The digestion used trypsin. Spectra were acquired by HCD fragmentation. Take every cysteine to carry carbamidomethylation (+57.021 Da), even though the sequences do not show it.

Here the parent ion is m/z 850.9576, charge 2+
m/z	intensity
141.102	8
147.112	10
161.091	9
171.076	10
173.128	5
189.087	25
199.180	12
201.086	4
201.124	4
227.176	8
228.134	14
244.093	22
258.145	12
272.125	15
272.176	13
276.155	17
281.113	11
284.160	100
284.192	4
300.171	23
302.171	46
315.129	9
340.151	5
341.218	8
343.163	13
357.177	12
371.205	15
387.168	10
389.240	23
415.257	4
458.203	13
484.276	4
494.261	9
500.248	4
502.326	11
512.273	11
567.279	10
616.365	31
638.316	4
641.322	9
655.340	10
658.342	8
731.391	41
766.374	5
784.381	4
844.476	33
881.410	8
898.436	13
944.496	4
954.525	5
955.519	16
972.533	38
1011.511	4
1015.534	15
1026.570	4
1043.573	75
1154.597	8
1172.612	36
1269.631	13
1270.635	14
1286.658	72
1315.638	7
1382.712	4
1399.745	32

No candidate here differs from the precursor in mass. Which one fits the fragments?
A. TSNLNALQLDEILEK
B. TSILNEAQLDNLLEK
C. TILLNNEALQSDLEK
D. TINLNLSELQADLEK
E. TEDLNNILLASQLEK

Answer: B
Totals of matched b and y ions: 6 for A, 16 for B, 3 for C, 3 for D and 3 for E.

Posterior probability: 99%
What each peak is:
  147.112 y1
  161.091 a2
  171.076 b2-H2O
  173.128 SI-CO internal
  189.087 b2
  199.180 IL-CO internal
  201.086 EA internal
  201.124 SI internal
  227.176 IL internal
  228.134 LN internal
  244.093 NE internal
  258.145 y2-H2O
  276.155 y2
  284.160 b3-H2O
  302.171 b3
  315.129 NEA internal
  341.218 ILN internal
  343.163 LDN internal
  357.177 LNE internal
  389.240 y3
  415.257 b4
  502.326 y4
  512.273 b5-NH3
  616.365 y5
  641.322 b6-NH3
  658.342 b6
  731.391 y6
  844.476 y7
  954.525 y8-H2O
  955.519 y8-NH3
  972.533 y8
  1043.573 y9
  1154.597 y10-H2O
  1172.612 y10
  1269.631 y11-NH3
  1270.635 y11-NH3 iso1
  1286.658 y11
  1382.712 y12-NH3
  1399.745 y12